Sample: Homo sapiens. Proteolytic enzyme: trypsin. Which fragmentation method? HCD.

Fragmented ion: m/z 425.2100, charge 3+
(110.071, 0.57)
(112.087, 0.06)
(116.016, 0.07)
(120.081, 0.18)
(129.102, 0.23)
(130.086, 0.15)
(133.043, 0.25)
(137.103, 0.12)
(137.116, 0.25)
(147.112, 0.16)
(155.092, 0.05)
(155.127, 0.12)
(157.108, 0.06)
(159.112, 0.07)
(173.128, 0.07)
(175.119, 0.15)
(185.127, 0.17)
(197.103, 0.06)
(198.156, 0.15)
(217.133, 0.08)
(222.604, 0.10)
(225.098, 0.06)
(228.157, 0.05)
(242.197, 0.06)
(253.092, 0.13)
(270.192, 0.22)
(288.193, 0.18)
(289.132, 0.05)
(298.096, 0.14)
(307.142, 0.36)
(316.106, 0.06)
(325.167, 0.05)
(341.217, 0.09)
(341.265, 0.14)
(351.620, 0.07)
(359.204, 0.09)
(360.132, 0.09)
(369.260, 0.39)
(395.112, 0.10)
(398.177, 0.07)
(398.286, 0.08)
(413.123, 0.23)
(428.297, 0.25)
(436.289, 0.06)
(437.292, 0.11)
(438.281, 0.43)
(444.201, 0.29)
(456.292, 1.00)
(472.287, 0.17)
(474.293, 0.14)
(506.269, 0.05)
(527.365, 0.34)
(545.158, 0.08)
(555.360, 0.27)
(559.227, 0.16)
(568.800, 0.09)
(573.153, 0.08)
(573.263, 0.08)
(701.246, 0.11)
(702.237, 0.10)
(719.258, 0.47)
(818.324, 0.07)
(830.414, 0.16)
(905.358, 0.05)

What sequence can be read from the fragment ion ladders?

Precursor neutral mass is 1272.608 Da (m/z 425.2100, charge state 3+).

y ladder, starting at 19.018 for water plus a proton, read from the C-terminus:
y1 147.112: +128.094 = K
y2 307.142: +160.030 = C(+57.02)
y3 444.201: +137.059 = H
y4 559.227: +115.026 = D
y5 719.258: +160.031 = C(+57.02)
y6 818.324: +99.066 = V
y7 905.358: +87.034 = S
Mass difference, last y ion to MH+: 368.26 = a gap, left open

b-ion ladder, read starting at the N-terminus, from a single proton (1.007):
b2 270.192: +269.185 = a mass that would fit L/I + R
b3 369.260: +99.068 = V
b4 456.292: +87.032 = S
b5 555.360: +99.068 = V
b7 830.414: +275.054 = a mass that would fit C(+57.02) + D
From the final b ion to the full peptide (MH+, water subtracted): 425.19 = a gap, left open

These steps get as far as <gap 269.185>VSVC[+57.0215]DHC[+57.0215]K, leaving the gaps open.

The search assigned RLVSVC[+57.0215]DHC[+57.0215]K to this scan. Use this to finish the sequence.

Gap 269.185 -> RL (269.185)
Calculated mass 1272.607 Da; observed 1272.608 Da.

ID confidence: 99%
Annotated peaks: 147.112: y1, 307.142: y2, 444.201: y3, 222.604: y3^2, 559.227: y4, 719.258: y5, 360.132: y5^2, 818.324: y6, 905.358: y7, 270.192: b2, 369.260: b3, 456.292: b4, 555.360: b5, 830.414: b7, 129.102: y1-18, 130.086: y1-17, 289.132: y2-18, 701.246: y5-18, 702.237: y5-17, 351.620: y5-17^2, 438.281: b4-18, 242.197: a2, 341.265: a3, 428.297: a4, 527.365: a5, 225.098: internal-DH-28, 253.092: internal-DH, 298.096: internal-HC[+57.0215], 413.123: internal-C[+57.0215]DH, 573.153: internal-C[+57.0215]DHC[+57.0215], 110.071: imm H, 112.087: imm R-17, 133.043: imm C(cam)